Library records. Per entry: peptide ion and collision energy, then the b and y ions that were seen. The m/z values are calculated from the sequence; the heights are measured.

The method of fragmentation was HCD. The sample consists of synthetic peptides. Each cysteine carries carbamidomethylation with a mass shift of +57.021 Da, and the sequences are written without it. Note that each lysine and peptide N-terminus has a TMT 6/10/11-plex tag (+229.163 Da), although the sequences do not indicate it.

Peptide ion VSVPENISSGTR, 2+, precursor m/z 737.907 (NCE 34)
175.1190 (0.14) "y1"
276.1666 (0.01) "y2"
329.2386 (0.48) "b1"
333.1881 (0.03) "y3"
416.2707 (0.47) "b2"
420.2201 (0.03) "y4"
480.7409 (0.03) "y9++"
507.2521 (0.06) "y5"
515.3391 (0.66) "b3"
620.3362 (0.03) "y6"
734.3792 (0.20) "y7"
741.4344 (0.16) "b5"
855.4774 (0.20) "b6"
863.4218 (0.03) "y8"
960.4745 (1.00) "y9"
968.5614 (0.12) "b7"
1055.5934 (0.07) "b8"
1059.5430 (0.13) "y10"
1142.6255 (0.03) "b9"
1146.5750 (0.65) "y11"
1199.6470 (0.03) "b10"
1300.6946 (0.05) "b11"

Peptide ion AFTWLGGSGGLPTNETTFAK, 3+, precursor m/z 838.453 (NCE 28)
301.2073 (0.07) "b1"
376.2757 (0.35) "y1"
447.3128 (0.70) "y2"
549.3234 (0.07) "b3"
594.3813 (0.41) "y3"
619.3349 (1.00) "y9++"
675.8770 (0.07) "y10++"
695.4290 (0.37) "y4"
735.4027 (0.24) "b4"
796.4766 (0.45) "y5"
848.4868 (0.36) "b5"
905.5082 (0.10) "b6"
925.5192 (0.16) "y6"
1039.5621 (0.11) "y7"
1049.5618 (0.12) "b8"
1106.5833 (0.07) "b9"
1163.6046 (0.61) "b10"
1237.6626 (0.99) "y9"
1276.6887 (0.91) "b11"

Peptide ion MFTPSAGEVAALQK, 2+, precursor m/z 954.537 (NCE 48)
361.2107 (1.00) "b1"
376.2757 (0.33) "y1"
504.3343 (0.11) "y2"
508.2791 (0.44) "b2"
609.3268 (0.24) "b3"
617.4184 (0.06) "y3"
688.4555 (0.04) "y4"
759.4926 (0.03) "y5"
793.4116 (0.04) "b5"
864.4487 (0.02) "b6"
921.4702 (0.03) "b7"
1050.5127 (0.05) "b8"
1149.5812 (0.01) "b9"

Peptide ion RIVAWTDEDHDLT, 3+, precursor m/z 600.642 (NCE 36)
120.0655 (0.01) "y1"
193.6393 (0.02) "b1++"
233.1496 (0.02) "y2"
299.7155 (0.02) "b3++"
335.2341 (0.02) "b4++"
386.2713 (0.01) "b1"
428.2737 (0.03) "b5++"
478.7976 (0.04) "b6++"
536.3110 (0.35) "b7++"
598.4238 (0.01) "b3"
600.8323 (0.13) "b8++"
658.3458 (1.00) "b9++"
669.4609 (0.02) "b4"
726.8753 (0.02) "b10++"
784.3887 (0.04) "b11++"
1071.6149 (0.01) "b7"
1315.6843 (0.02) "b9"

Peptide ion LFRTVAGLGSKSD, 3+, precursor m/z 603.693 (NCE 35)
221.0768 (0.10) "y2"
323.7155 (0.40) "b3++"
343.2543 (0.20) "b1"
374.2394 (0.20) "b4++"
423.7736 (0.10) "b5++"
459.2921 (0.20) "b6++"
487.8029 (0.30) "b7++"
490.3227 (0.10) "b2"
544.3449 (0.30) "b8++"
572.8557 (0.20) "b9++"
578.3347 (0.20) "y3"
616.3716 (0.10) "b10++"
665.3668 (0.30) "y4"
722.3882 (1.00) "y5"
733.9119 (0.20) "y12++"
835.4723 (0.20) "y6"
892.4937 (0.40) "y7"
963.5308 (0.20) "y8"

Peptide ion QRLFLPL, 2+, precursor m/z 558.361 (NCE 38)
132.1019 (0.02) "y1"
229.1547 (1.00) "y2"
342.2387 (0.04) "y3"
358.2288 (0.04) "b1"
387.7448 (0.32) "b4++"
444.2869 (0.32) "b5++"
492.8132 (0.15) "b6++"
514.3299 (0.04) "b2"
627.4139 (0.02) "b3"
774.4824 (0.17) "b4"
887.5665 (0.25) "b5"

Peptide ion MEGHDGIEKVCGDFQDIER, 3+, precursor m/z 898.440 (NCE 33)
175.1190 (0.94) "y1"
304.1616 (0.13) "y2"
342.6705 (0.06) "b4++"
361.2107 (0.32) "b1"
400.1839 (0.16) "b5++"
417.2456 (0.94) "y3"
428.6947 (0.19) "b6++"
490.2533 (0.45) "b2"
532.2725 (0.10) "y4"
547.2748 (0.26) "b3"
549.7580 (0.06) "b8++"
660.3311 (0.06) "y5"
684.3337 (0.23) "b4"
728.3870 (0.19) "b9++"
777.9211 (0.13) "b10++"
798.4061 (0.13) "y11++"
799.3606 (0.71) "b5"
807.3995 (1.00) "y6"
856.3821 (0.19) "b6"
857.9365 (0.03) "b11++"
862.9274 (0.06) "y12++"
886.4472 (0.06) "b12++"
922.4265 (0.06) "y7"
943.9607 (0.29) "b13++"
947.9802 (0.42) "y14++"
969.4661 (0.16) "b7"
979.4479 (0.19) "y8"
1005.4937 (0.06) "y15++"
1017.4949 (0.06) "b14++"
1081.5242 (0.03) "b15++"
1098.5087 (0.16) "b8"
1102.5338 (0.06) "y17++"
1139.0376 (0.16) "b16++"
1139.4786 (0.39) "y9"
1167.0551 (0.06) "y18++"
1195.5797 (0.03) "b17++"
1238.5470 (0.19) "y10"
1260.1010 (0.13) "b18++"
1894.9530 (0.03) "y14"

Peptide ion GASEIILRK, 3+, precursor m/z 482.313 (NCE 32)
266.6920 (0.02) "y2++"
287.1917 (0.03) "b1"
323.2341 (0.04) "y3++"
358.2288 (0.04) "b2"
376.2757 (0.43) "y1"
379.7761 (0.03) "y4++"
436.3181 (0.97) "y5++"
445.2608 (0.10) "b3"
535.3320 (0.20) "b8++"
574.3034 (1.00) "b4"
579.8740 (0.09) "y8++"
687.3875 (0.60) "b5"
800.4716 (0.21) "b6"
913.5556 (0.05) "b7"

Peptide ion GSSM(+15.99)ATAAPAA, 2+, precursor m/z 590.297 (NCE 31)
161.0921 (0.10) "y2"
258.1448 (1.00) "y3"
329.1819 (0.10) "y4"
679.3282 (0.06) "b5"
780.3759 (0.10) "b6"
851.4130 (0.27) "b7"
922.4501 (0.68) "b8"

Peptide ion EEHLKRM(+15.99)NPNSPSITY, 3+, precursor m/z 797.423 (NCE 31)
182.0812 (0.50) "y1"
283.1288 (1.00) "y2"
359.2128 (0.09) "b1"
396.2129 (0.04) "y3"
488.2554 (0.14) "b2"
580.2977 (0.19) "y5"
625.3143 (0.07) "b3"
626.3823 (0.09) "b6++"
756.9215 (0.14) "b8++"
862.4694 (0.16) "b10++"
878.4254 (0.10) "y8"
905.9854 (0.17) "b11++"
998.0278 (0.36) "b13++"
1054.5698 (0.31) "b14++"
1105.0936 (0.08) "b15++"